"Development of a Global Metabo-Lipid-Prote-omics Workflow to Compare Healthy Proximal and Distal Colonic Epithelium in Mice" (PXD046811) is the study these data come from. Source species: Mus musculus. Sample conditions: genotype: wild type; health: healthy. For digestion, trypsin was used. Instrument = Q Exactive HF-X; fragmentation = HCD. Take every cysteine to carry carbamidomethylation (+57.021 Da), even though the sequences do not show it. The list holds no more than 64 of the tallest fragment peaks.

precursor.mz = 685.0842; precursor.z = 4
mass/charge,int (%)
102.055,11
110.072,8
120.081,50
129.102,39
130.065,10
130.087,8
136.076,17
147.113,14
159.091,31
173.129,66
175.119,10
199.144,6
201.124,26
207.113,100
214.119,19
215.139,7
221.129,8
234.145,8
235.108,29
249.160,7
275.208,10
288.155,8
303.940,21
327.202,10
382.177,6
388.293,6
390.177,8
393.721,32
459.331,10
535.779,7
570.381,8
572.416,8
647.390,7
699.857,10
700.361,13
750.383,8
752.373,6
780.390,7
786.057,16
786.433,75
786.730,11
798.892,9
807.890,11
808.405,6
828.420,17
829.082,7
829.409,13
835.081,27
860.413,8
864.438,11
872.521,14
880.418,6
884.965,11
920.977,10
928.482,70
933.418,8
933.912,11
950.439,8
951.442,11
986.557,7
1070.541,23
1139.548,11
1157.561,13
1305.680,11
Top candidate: SFFTDDDKQDHLTWEWNLAIKK
Match probability: 90%
Formula: C126H181N31O38; Error: -3.9 ppm; Share of listed intensity explained: 39%; Bonds covered: 10 of 21; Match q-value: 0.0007; Species: Mus musculus; Precursor neutral mass: 2736.308 Da; Residues the ladder does not order: S1-F2, D6-E15, W16-N17
Annotation: 102.055 (immonium E) | 110.072 (immonium H) | 120.081 (immonium F) | 129.102 (y(1)-H2O) | 130.087 (y(1)-NH3) | 147.113 (y(1)) | 159.091 (immonium W) | 207.113 (a(2)) | 235.108 (b(2)) | 275.208 (y(2)) | 382.177 (b(3)) | 388.293 (y(3)) | 459.331 (y(4)) | 572.416 (y(5)) | 752.373 (y(18) 3+) | 786.057 (y(19) 3+) | 835.081 (y(20) 3+) | 933.418 (b(15) 2+) | 933.912 (b(15) 2+ M+1) | 1070.541 (y(17) 2+)
Probable co-eluting peptide: SLSLGGHVGFDSLPDQLVSK (3+, m/z 686.03): 201.124 (b(2)) | 234.145 (y(2)) | 288.155 (b(3)) | 786.433 (y(7)) | 986.557 (y(9)) | 1157.561 (b(12))